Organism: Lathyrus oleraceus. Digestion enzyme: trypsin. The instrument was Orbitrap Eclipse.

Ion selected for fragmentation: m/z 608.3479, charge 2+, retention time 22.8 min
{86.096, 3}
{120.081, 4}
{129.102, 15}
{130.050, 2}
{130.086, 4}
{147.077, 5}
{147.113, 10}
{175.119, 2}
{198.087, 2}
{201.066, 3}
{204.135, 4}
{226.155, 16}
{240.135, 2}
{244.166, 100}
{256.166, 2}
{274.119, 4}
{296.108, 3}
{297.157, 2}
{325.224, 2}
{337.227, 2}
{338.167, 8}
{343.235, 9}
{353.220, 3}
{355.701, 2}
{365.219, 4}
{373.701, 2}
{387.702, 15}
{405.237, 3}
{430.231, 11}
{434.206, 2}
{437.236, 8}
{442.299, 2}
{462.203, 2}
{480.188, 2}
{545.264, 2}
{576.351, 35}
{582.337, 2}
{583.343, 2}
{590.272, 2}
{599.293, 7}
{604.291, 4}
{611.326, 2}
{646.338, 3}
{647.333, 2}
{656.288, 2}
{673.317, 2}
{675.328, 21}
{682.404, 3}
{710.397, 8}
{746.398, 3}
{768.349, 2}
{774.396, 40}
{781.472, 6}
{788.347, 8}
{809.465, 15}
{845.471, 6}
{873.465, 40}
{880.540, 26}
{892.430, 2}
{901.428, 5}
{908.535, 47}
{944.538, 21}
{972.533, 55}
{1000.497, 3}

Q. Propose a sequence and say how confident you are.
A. {"RM(+15.99)SNVAVVVPK": "high"}

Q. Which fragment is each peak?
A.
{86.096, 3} n/a
{120.081, 4} n/a
{129.102, 15} y1-H2O
{130.050, 2} n/a
{130.086, 4} y1-NH3
{147.077, 5} n/a
{147.113, 10} y1
{175.119, 2} n/a
{198.087, 2} n/a
{201.066, 3} n/a
{204.135, 4} n/a
{226.155, 16} y2-H2O
{240.135, 2} n/a
{244.166, 100} y2
{256.166, 2} n/a
{274.119, 4} n/a
{296.108, 3} n/a
{297.157, 2} n/a
{325.224, 2} y3-H2O
{337.227, 2} n/a
{338.167, 8} b6++
{343.235, 9} y3
{353.220, 3} n/a
{355.701, 2} n/a
{365.219, 4} n/a
{373.701, 2} n/a
{387.702, 15} b7++
{405.237, 3} n/a
{430.231, 11} n/a
{434.206, 2} n/a
{437.236, 8} b8++
{442.299, 2} n/a
{462.203, 2} n/a
{480.188, 2} n/a
{545.264, 2} n/a
{576.351, 35} prec-CH4SO++
{582.337, 2} n/a
{583.343, 2} n/a
{590.272, 2} n/a
{599.293, 7} n/a
{604.291, 4} b5
{611.326, 2} b6-CH4SO
{646.338, 3} n/a
{647.333, 2} a6
{656.288, 2} n/a
{673.317, 2} n/a
{675.328, 21} b6
{682.404, 3} n/a
{710.397, 8} b7-CH4SO
{746.398, 3} a7
{768.349, 2} n/a
{774.396, 40} b7
{781.472, 6} n/a
{788.347, 8} n/a
{809.465, 15} b8-CH4SO
{845.471, 6} a8
{873.465, 40} b8
{880.540, 26} n/a
{892.430, 2} n/a
{901.428, 5} n/a
{908.535, 47} b9-CH4SO
{944.538, 21} a9
{972.533, 55} b9
{1000.497, 3} n/a